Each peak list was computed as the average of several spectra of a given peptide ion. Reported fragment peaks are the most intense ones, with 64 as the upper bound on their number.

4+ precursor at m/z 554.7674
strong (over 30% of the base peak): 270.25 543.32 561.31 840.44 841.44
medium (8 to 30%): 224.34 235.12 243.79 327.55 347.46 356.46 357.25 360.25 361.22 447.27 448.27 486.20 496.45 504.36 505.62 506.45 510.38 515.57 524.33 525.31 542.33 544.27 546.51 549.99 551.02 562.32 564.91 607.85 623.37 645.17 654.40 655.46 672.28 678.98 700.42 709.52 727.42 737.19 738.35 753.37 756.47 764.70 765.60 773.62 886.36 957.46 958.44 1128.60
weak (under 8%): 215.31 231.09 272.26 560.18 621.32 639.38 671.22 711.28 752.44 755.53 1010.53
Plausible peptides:
#1 E[Glu->pyro-Glu]FQHVDKYVLDNGQGGSGQR: 99%
Mods: cyclisation to pyroglutamate on E1
Formula: C95H142N30O32
Matched intensity: 34%
Organism: Escherichia coli
Residues whose order the peaks leave open: E1-H4, K7-V9, N12-G13, G18-R20
Peak assignments: 360.25 -> y3; 447.27 -> y4; 224.34 -> y4++; 504.36 -> y5; 561.31 -> y6; 524.33 -> b4; 623.37 -> b5; 738.35 -> b6; 1128.60 -> b9; 564.91 -> b9++; 621.32 -> b10++; 678.98 -> b11++; 764.70 -> b13++; 543.32 -> y6-H2O; 671.22 -> y7-H2O; 755.53 -> b13-H2O++; 231.09 -> a2; 957.46 -> b18++ or y10-H2O; 448.27 -> y4 M+1; 562.32 -> y6 M+1

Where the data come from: Organism(s): Escherichia coli. These are HCD spectra. Fragment masses are of low resolution, good to about 0.5 m/z.